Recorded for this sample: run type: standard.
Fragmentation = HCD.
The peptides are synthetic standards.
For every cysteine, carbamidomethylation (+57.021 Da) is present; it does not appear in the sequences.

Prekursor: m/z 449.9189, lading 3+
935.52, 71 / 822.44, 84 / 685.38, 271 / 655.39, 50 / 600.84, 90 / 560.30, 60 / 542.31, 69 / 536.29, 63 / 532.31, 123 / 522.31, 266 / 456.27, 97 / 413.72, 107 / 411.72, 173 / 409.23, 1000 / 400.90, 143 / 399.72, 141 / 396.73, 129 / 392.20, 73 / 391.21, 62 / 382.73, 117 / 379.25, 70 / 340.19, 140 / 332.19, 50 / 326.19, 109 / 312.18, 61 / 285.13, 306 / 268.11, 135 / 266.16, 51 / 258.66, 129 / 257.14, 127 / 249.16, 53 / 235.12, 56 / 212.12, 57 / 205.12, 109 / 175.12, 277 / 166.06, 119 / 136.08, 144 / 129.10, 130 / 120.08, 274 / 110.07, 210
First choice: FHKLHYLPHR (very high, 99%)
Formula: C65H94N20O12 | Calculated mass: 1346.7360 Da | Precursor mass error: -0.8 ppm | Share of listed intensity explained: 73% | Bonds covered: 9 of 9 | Measured neutral mass: 1346.735 Da | Order taken from the database: none
Fragment ions:
935.52, 71 [y7] / 822.44, 84 [y6] / 685.38, 271 [y5] / 655.39, 50 [n/a] / 600.84, 90 [y9^2+] / 560.30, 60 [n/a] / 542.31, 69 [KLHY internal] / 536.29, 63 [n/a] / 532.31, 123 [y8^2+] / 522.31, 266 [y4] / 456.27, 97 [n/a] / 413.72, 107 [b6^2+] / 411.72, 173 [y6^2+] / 409.23, 1000 [y3] / 400.90, 143 [y9^3+] / 399.72, 141 [n/a] / 396.73, 129 [n/a] / 392.20, 73 [y3-17] / 391.21, 62 [n/a] / 382.73, 117 [n/a] / 379.25, 70 [HKL internal] / 340.19, 140 [n/a] / 332.19, 50 [b5^2+] / 326.19, 109 [n/a] / 312.18, 61 [y2] / 285.13, 306 [b2] / 268.11, 135 [n/a] / 266.16, 51 [HK internal] / 258.66, 129 [n/a] / 257.14, 127 [a2] / 249.16, 53 [n/a] / 235.12, 56 [PH internal] / 212.12, 57 [n/a] / 205.12, 109 [y3^2+] / 175.12, 277 [y1] / 166.06, 119 [n/a] / 136.08, 144 [imm(Y)] / 129.10, 130 [n/a] / 120.08, 274 [imm(F)] / 110.07, 210 [imm(H)]